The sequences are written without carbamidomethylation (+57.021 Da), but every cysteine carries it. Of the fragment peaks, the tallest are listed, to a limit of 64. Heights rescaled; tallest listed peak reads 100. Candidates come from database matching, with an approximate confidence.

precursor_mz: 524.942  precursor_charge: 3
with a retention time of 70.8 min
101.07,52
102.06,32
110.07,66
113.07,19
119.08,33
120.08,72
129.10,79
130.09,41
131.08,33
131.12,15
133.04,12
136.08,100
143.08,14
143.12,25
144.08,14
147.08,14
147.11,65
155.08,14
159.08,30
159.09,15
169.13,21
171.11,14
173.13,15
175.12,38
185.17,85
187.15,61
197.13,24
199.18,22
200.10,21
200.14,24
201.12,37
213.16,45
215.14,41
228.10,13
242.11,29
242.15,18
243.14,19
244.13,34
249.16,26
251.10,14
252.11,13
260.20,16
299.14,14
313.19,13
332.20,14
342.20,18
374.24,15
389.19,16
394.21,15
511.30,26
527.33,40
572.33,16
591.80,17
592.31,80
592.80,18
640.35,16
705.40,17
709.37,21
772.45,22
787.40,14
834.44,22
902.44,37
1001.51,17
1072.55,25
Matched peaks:
ion	m/z
y1	147.11
y2	260.20
y3	374.24
y4	511.30
y5	640.35
y6	787.40
y6^2	394.21
y7	902.44
y8	1001.51
y9	1072.55
b2	159.08
y1-H2O	129.10
y1-NH3	130.09
y10-H2O^2	591.80
b3-H2O	242.11
a2	131.08
internal-LQA	313.19
immonium Q	101.07
immonium E	102.06
immonium H	110.07
immonium F	120.08
Plausible peptides:
1) ASTLQAVDFEHNIK [99%]
PTMs: none; Formula: C69H109N19O23; Monoisotopic mass: 1571.7944 Da; Explained intensity: 38%; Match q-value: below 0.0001; Species: Candida albicans; Observed mass: 1571.804 Da; Residues whose order the peaks leave open: A1-S2, T3-Q5

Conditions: The material is from Candida albicans. Sample details: material: isolated mitochondria; extract: FASP trypsin digest. Proteolytic enzyme: trypsin. These are HCD spectra acquired on LTQ Orbitrap Elite.